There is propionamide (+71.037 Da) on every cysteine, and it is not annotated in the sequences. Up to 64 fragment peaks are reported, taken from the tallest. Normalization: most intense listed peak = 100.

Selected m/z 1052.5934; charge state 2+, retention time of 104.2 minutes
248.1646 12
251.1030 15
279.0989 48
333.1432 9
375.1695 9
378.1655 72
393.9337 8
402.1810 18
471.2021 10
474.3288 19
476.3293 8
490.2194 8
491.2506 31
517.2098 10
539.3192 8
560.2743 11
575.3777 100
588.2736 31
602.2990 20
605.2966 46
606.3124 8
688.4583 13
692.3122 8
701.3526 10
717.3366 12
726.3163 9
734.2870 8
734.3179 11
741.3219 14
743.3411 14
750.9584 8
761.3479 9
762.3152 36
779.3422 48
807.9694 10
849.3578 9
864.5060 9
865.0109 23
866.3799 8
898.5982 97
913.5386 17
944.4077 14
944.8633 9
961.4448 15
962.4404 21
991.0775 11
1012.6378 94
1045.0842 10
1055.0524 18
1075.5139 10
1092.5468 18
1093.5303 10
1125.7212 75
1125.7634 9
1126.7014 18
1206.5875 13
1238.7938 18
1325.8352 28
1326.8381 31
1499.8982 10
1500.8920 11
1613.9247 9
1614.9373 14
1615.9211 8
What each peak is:
248.1646,y2
251.1030,a2
279.0989,b2
375.1695,CSI internal
378.1655,b3
402.1810,LNC internal
474.3288,y4
491.2506,b4
575.3777,y5
588.2736,b5-NH3
605.2966,b5
688.4583,y6
762.3152,b6-NH3
779.3422,b6
849.3578,b7-NH3
866.3799,b7
898.5982,y8
913.5386,y16^2+
961.4448,b8-H2O
962.4404,b8-NH3
1012.6378,y9
1075.5139,b9-NH3
1092.5468,b9
1125.7212,y10
1206.5875,b10
1238.7938,y11
1325.8352,y12
1326.8381,y12 isotope
1499.8982,y13
1500.8920,y13 isotope
1613.9247,y14
1614.9373,y14 isotope
Peptide candidates:
1. DYVLNCSILNPLLTLLTK (confidence 99%)
Theoretical neutral mass: 2103.1650 Da | Cleavages seen: 13 of 17 | Taxon: Homo sapiens | Observed mass: 2103.172 Da | Order taken from the database: D1-Y2, P11-L12, T17-K18

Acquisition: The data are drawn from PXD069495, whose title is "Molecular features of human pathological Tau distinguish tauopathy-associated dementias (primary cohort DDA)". Source species: Homo sapiens. Experimental condition: material: cerebral cortex; clinical group: chronic traumatic encephalopathy; extract: sarkosyl-insoluble fraction. Digestion protease: trypsin. MS instrument: timsTOF Pro.